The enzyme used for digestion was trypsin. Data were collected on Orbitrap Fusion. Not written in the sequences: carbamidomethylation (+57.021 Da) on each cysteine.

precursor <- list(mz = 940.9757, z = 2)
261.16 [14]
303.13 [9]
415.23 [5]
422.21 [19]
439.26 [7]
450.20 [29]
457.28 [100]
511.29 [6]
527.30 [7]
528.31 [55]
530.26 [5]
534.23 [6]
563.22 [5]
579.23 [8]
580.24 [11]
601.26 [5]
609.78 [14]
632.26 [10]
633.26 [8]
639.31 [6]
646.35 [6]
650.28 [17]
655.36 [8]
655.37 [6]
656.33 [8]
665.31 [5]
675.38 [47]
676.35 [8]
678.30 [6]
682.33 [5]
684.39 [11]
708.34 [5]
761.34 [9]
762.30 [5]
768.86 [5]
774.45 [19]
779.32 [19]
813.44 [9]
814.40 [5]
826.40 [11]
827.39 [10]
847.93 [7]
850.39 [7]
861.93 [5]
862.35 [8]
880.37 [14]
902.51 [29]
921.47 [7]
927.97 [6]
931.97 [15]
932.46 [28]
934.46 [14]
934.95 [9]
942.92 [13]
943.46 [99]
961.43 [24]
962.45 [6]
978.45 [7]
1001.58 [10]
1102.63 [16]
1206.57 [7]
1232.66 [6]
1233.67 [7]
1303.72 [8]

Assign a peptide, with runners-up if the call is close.
TSNFQ(+0.98)AETVQVFAPVNK
Match confidence: 85%
Next best: TSN(+0.98)FQAETVQVFAPVNK, probability 10%

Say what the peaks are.
- y2, 261.16
- b3, 303.13
- b4, 450.20
- y4, 457.28
- y5-17, 511.29
- y5, 528.31
- b5, 579.23
- b6-18, 632.26
- b6-17, 633.26
- b6, 650.28
- y6, 675.38
- b7-17, 762.30
- y7, 774.45
- b7, 779.32
- b8-18, 862.35
- b8, 880.37
- y8, 902.51
- p-18^2+, 931.97
- p-17^2+, 932.46
- b9-18, 961.43
- y9, 1001.58
- y10, 1102.63
- b11, 1206.57

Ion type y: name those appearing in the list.
y2, y4, y5, y6, y7, y8, y9 and y10.

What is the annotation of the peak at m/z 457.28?
Peak at m/z 457.28, assigned y4: the last 4 residues (PVNK), charge 1+.